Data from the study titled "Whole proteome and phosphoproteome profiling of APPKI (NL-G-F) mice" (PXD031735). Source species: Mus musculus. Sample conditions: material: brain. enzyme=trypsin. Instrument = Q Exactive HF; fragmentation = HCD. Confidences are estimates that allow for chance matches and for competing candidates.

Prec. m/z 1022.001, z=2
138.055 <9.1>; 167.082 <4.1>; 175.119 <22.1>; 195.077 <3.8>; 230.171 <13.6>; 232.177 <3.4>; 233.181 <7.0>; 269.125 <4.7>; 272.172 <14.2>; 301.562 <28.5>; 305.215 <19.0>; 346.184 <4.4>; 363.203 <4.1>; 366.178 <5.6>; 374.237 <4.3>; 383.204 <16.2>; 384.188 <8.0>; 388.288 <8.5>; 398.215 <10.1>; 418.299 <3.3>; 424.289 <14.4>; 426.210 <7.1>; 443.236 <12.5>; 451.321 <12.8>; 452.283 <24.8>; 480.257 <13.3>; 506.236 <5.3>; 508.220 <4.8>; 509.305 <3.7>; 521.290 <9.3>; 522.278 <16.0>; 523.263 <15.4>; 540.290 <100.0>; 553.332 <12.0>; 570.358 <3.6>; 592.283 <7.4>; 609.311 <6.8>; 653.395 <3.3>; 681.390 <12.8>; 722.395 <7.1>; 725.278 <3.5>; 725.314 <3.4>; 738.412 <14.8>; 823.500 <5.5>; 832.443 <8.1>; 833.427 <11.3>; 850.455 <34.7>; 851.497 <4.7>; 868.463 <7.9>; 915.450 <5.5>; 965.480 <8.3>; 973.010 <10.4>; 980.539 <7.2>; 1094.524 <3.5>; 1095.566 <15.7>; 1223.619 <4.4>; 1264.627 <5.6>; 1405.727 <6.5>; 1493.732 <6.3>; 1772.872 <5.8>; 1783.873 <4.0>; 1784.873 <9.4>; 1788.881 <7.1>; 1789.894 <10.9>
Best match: [+304.2071]-FTQGLEDQLS[+79.9663]PPGNR, 99%
Modifications: a TMTpro tag on the N-terminus and phosphorylation on S10
Formula: C79[13C]7H137N22[15N]2O31P
Calculated monoisotopic mass: 2041.9795 Da
Explained intensity: 58%
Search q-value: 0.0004
Protein: Double zinc ribbon and ankyrin repeat-containing protein 1 (Dzank1, Q8C008)
Species: Mus musculus
Neutral mass: 2041.987 Da
Peak labels: 175.119 is y1, 346.184 is y3, 443.236 is y4, 540.290 is y5, 452.283 is b1, 553.332 is b2, 681.390 is b3, 738.412 is b4, 851.497 is b5, 980.539 is b6, 1095.566 is b7, 1223.619 is b8, 426.210 is y4-17, 523.263 is y5-17, 609.311 is y6-98, 722.395 is y7-98, 850.455 is y8-98, 965.480 is y9-98, 1094.524 is y10-98, 1264.627 is y12-98, 1493.732 is y14-98, 1405.727 is b10-98, 424.289 is a1, 653.395 is a3, 823.500 is a5, 973.010 is p-98^2, 269.125 is internal-PGN, 366.178 is internal-PPGN, 305.215 is intact tag